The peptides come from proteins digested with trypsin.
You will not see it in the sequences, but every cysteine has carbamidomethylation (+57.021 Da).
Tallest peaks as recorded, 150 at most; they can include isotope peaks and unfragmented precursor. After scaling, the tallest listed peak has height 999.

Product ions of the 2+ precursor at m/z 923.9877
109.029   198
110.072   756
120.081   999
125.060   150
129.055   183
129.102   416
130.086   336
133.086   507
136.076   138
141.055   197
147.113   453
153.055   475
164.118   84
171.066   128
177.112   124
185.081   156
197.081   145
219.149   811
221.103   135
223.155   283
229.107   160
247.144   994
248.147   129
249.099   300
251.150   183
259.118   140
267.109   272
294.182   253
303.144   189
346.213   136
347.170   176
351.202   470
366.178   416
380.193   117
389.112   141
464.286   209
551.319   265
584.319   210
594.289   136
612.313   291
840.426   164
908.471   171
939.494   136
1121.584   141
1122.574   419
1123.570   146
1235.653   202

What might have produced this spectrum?
VFVEHIDVLEN(+0.98)SLGFK, high, 95%

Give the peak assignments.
{"110.072": "imm(H)", "120.081": "imm(F)", "129.102": "y1-H2O", "130.086": "y1-NH3", "147.113": "y1", "219.149": "a2", "223.155": "HI-CO internal", "247.144": "b2", "248.147": "b2 M+1", "249.099": "EH-H2O internal", "251.150": "HI internal", "267.109": "EH internal", "294.182": "y2", "346.213": "b3", "351.202": "y3", "366.178": "VEH internal", "380.193": "EHI internal", "464.286": "y4", "551.319": "y5", "584.319": "a5", "612.313": "b5", "840.426": "b7", "908.471": "y8", "939.494": "b8", "1122.574": "y10", "1123.570": "y10 M+1", "1235.653": "y11"}

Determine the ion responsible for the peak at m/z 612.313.
The peak at m/z 612.313 belongs to b5, i.e. the first 5 residues (VFVEH), charge 1+.

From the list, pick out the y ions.
y1, y2, y3, y4, y5, y8, y10 and y11.